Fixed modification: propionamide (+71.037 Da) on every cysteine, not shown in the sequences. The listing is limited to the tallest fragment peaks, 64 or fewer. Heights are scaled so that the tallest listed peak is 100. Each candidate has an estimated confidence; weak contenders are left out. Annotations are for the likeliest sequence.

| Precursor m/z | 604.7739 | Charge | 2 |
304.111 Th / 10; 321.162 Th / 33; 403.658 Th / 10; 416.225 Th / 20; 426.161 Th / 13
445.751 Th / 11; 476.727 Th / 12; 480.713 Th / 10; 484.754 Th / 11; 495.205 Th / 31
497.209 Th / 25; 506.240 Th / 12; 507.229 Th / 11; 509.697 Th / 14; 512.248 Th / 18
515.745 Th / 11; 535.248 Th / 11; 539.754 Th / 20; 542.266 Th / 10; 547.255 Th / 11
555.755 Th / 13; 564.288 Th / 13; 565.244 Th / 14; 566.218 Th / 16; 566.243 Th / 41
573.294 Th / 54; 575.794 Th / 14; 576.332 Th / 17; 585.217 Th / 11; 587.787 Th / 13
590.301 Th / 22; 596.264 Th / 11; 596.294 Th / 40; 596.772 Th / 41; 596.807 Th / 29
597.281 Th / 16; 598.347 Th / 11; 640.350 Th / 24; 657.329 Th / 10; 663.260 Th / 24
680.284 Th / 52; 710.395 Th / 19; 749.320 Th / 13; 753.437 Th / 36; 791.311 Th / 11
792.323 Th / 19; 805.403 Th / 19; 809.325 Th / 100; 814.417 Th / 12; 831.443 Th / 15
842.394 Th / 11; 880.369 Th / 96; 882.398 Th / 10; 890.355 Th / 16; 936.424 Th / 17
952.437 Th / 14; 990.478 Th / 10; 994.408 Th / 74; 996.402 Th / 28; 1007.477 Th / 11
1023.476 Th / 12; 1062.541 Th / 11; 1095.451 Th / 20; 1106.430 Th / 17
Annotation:
* 321.162 = y2 +CK
* 495.205 = y3 +C
* 566.243 = y4 +A
* 680.284 = y5 +N
* 809.325 = y6 +E
* 880.369 = y7 +A
* 994.408 = y8 +N
* 1095.451 = y9 +T
* 663.260 = y5-17
* 791.311 = y6-18
* 596.264 = precursor-17^2
Best hit: LTNAENACCK
Reliability: 0.99
Modified residues: only the fixed ones
Chemical formula: C47H81N15O18S2
Error: +0.6 ppm
Protein: Rap1 GTPase-activating protein 2 (RAP1GAP2, Q684P5)

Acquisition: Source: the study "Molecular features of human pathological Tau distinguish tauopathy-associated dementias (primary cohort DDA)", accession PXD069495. The sample was sourced from Homo sapiens. Conditions of this sample: material: cerebral cortex; clinical group: chronic traumatic encephalopathy; extract: sarkosyl-insoluble fraction. enzyme=trypsin. Data acquired on timsTOF Pro.